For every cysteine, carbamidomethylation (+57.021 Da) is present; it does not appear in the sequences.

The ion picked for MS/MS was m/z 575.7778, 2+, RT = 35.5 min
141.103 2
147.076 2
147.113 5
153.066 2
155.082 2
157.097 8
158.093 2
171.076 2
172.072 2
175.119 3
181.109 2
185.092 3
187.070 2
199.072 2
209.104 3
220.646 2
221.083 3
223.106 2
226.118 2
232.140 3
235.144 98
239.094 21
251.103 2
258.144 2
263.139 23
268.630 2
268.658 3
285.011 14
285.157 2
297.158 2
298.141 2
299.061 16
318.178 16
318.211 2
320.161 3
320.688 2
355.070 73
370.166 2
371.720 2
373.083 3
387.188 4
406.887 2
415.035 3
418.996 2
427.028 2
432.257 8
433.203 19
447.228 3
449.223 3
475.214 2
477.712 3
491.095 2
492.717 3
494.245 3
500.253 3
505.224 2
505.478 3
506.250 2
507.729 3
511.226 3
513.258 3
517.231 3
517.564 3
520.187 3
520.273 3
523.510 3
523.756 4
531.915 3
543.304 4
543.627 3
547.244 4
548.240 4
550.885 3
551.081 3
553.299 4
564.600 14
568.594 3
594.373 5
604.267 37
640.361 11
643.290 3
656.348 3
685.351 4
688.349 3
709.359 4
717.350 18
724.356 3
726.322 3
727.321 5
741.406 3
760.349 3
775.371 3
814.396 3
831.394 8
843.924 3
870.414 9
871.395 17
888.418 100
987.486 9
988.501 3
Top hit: YVGNLGNN[Deamidated]GNK (firm)
Modifications: deamidation on N8
Precursor mass error: -0.4 ppm
Intensity explained: 50%
Cleavages seen: 9 of 10
Protein match: Serine/arginine-rich splicing factor 3 (SRSF3, P84103)
Measured neutral mass: 1149.541 Da
Order not fixed by the main ion series: G9-N10
Peaks accounted for:
m/z 147.11: y1
m/z 157.10: int VG
m/z 172.07: int GN
m/z 235.14: a2
m/z 263.14: b2
m/z 285.16: int GNL
m/z 318.18: y3
m/z 320.16: b3
m/z 433.20: y4
m/z 494.25: y10++
m/z 547.24: y5
m/z 604.27: y6
m/z 717.35: y7
m/z 831.39: y8
m/z 871.40: y9-NH3
m/z 888.42: y9
m/z 987.49: y10

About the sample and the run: The origin of the sample is Homo sapiens. Sample details: strain: NB4; material: cells; medium: RPMI-1640; method: label-free nanoLC-MS/MS, Q Exactive, Top10 HCD. The fragments were produced by HCD.